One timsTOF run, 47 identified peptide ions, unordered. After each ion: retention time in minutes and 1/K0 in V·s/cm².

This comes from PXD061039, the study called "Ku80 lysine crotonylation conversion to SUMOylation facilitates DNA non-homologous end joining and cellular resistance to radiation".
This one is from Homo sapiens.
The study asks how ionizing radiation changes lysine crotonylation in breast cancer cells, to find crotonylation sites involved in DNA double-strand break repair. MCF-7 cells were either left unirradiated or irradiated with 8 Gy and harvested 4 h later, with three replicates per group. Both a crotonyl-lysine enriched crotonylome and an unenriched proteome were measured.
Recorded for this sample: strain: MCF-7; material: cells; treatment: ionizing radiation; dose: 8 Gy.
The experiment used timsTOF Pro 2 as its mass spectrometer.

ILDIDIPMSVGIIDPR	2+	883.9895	81.3	1.159
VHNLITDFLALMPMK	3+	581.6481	86.5	0.880
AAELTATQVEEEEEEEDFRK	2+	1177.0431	31.6	1.329
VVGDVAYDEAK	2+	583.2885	13.3	0.925
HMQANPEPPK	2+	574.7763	2.9	0.883
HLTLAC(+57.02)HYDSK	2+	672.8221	6.6	0.984
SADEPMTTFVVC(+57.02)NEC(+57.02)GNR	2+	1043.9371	38.3	1.173
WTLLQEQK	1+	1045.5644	29.1	1.208
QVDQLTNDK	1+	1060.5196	5.9	1.120
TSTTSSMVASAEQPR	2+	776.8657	12.8	1.119
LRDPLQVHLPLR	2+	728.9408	38.4	1.041
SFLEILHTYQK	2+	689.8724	47.1	1.027
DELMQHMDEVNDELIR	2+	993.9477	51.7	1.159
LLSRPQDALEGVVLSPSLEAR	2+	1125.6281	59.3	1.300
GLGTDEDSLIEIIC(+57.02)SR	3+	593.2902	72.0	0.868
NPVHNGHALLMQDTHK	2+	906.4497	6.3	1.156
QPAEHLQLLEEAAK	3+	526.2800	28.9	0.901
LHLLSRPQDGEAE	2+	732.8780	16.3	1.014
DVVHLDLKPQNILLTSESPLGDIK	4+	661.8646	74.4	0.937
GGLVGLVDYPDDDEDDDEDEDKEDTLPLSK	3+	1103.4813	61.6	1.055
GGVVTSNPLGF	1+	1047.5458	56.4	1.188
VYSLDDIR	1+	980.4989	28.2	1.295
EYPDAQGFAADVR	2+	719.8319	32.5	1.002
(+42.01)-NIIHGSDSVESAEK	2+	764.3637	18.2	1.024
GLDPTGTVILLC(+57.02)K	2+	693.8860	54.1	0.997
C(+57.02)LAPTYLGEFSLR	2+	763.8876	61.3	1.048
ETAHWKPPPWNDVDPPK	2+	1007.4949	31.3	1.178
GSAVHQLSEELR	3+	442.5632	15.7	0.760
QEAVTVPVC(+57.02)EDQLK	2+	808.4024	32.3	1.055
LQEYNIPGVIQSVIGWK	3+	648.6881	83.4	0.915
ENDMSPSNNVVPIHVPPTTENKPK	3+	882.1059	30.3	0.951
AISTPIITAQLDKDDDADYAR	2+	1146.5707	44.2	1.338
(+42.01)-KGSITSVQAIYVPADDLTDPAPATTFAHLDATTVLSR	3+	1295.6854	77.7	1.221
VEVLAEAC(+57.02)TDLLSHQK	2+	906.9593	42.8	1.197
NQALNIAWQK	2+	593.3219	28.9	0.905
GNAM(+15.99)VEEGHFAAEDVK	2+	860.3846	13.2	1.142
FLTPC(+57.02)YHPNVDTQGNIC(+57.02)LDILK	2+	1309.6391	63.0	1.345
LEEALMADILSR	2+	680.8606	63.0	0.997
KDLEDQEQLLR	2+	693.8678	18.8	1.003
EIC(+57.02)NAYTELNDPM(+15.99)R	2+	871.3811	27.6	1.078
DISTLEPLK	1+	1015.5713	36.2	1.164
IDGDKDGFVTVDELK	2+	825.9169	35.4	1.084
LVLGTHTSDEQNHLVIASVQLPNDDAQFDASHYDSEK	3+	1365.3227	52.7	1.204
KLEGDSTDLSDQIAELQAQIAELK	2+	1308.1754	79.2	1.338
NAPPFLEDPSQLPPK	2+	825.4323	47.3	1.070
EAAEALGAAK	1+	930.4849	6.4	1.100
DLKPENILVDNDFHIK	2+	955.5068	51.6	1.171